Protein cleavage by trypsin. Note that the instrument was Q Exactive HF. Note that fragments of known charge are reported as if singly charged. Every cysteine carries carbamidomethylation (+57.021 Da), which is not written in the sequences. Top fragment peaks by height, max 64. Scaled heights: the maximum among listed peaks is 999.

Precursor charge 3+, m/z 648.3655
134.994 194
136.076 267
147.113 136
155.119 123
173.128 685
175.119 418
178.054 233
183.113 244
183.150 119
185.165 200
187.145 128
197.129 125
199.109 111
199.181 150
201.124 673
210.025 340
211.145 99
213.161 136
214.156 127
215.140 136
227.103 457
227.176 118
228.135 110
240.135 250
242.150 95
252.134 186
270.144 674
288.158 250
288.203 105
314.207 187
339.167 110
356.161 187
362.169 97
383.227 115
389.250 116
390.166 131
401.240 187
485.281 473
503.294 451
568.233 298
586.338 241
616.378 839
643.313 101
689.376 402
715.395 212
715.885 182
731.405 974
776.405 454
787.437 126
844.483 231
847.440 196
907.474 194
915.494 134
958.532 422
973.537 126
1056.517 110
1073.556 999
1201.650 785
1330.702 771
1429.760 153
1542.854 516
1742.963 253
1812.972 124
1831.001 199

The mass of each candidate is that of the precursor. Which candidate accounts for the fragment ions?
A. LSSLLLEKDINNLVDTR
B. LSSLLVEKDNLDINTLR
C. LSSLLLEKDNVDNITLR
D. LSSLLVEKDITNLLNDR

B, peptide LSSLLVEKDNLDINTLR. Matches (b and y ions) = 9 for A, 19 for B, 13 for C and 13 for D.

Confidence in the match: 0.99
Peaks accounted for: a2 173.13; y1 175.12; b2-H2O 183.11; int. LV-CO 185.17; int. TL-CO 187.15; int. TL-H2O 197.13; int. LL-CO 199.18; b2 201.12; int. LV 213.16; int. TL 215.14; int. LL 227.18; int. NL 228.14; b3-H2O 270.14; b3 288.16; y2 288.20; int. SLL 314.21; b4-H2O 383.23; y3 389.25; b4 401.24; y4-H2O 485.28; y4 503.29; y5 616.38; y12^2 715.40; y6 731.41; y7 844.48; y16^2 915.49; y8 958.53; y9-NH3 1056.52; y9 1073.56; y10 1201.65; y11 1330.70; y12 1429.76; y13 1542.85; y15 1742.96; y16-NH3 1812.97